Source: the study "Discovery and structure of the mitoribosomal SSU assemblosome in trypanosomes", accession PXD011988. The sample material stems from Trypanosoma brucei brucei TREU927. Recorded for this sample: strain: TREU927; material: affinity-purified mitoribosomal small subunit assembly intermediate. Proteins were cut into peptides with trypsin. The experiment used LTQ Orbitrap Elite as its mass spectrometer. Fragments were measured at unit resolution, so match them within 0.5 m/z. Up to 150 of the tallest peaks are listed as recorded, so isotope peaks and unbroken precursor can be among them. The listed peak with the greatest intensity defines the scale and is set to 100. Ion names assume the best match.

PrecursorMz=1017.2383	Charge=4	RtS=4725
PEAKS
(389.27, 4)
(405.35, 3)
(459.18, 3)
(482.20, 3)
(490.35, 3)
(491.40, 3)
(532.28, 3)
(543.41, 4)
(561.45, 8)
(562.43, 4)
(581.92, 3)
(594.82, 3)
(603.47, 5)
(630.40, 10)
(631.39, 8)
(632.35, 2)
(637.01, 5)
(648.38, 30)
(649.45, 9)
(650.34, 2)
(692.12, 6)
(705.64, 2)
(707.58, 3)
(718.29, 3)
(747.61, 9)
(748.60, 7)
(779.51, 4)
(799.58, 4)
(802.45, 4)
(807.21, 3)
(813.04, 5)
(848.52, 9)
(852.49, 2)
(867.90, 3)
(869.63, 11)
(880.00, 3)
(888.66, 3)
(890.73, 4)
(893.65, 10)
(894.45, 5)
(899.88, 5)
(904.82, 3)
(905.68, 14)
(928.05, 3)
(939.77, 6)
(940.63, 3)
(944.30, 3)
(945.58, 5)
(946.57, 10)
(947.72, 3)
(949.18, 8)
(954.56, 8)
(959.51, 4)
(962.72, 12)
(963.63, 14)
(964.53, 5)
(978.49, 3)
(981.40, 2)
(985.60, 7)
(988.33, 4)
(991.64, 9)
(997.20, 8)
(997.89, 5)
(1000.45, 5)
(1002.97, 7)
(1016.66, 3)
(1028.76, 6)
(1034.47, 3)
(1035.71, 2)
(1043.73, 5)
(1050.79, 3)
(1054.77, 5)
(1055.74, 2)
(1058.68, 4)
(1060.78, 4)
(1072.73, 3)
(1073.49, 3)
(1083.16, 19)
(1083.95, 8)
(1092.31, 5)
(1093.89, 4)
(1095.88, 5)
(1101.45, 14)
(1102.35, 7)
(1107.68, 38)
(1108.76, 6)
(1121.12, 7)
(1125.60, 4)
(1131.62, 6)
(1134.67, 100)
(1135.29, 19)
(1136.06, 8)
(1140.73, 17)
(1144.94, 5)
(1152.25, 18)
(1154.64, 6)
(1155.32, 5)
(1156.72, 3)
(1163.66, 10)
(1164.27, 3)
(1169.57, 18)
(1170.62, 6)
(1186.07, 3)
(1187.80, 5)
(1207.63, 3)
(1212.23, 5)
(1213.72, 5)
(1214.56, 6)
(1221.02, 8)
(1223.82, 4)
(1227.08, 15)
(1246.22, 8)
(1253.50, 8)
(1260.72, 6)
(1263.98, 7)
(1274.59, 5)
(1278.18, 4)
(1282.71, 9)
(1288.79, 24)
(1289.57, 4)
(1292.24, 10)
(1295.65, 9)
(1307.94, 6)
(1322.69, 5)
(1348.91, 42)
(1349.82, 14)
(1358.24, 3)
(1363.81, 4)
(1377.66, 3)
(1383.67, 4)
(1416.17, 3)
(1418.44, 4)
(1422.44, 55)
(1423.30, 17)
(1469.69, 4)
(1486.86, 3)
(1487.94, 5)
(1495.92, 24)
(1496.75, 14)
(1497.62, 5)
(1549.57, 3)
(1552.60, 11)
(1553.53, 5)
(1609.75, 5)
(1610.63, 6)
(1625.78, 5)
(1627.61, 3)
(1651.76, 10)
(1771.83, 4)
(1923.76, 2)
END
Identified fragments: 389.27 y4+; 490.35 y5+; 543.41 y6-H2O+; 561.45 y6+; 630.40 y7-H2O+; 648.38 y7+; 649.45 y7+ isotope; 747.61 y8+; 848.52 y9+; 869.63 b14++; 945.58 y10-H2O+; 946.57 y10-NH3+; 947.72 y10-NH3+ isotope; 962.72 b16++; 963.63 y10+; 964.53 y10+ isotope; 1058.68 y11-H2O+; 1083.16 b18++; 1107.68 b28+++; 1134.67 b29-H2O+++ or b29-NH3+++; 1163.66 y32+++ or b30-H2O+++; 1169.57 b30+++; 1223.82 y12+; 1227.08 b32+++; 1292.24 b22++; 1348.91 b23++; 1422.44 b24++; 1495.92 b25++ or b12+; 1552.60 b26++; 1651.76 b28-H2O++ or b28-NH3++
Top hit: NFWMTAHC(cam)GNYIELADLQHPPSIFFLDTVSATGQGK
Chance of being right: 99%
Chemical formula: C184H269N47O54S2; Calculated mass: 4064.9189 Da; Precursor error: +1.3 ppm; Matched intensity: 43%; Cleavages seen: 13 of 35; Source protein: Uncharacterized protein (Tb11.01.6620, Q381T7); Order not shown by the fragments: N1-L14, A15-D16, L17-Q18, H19-S22, F25-L26, G33-K36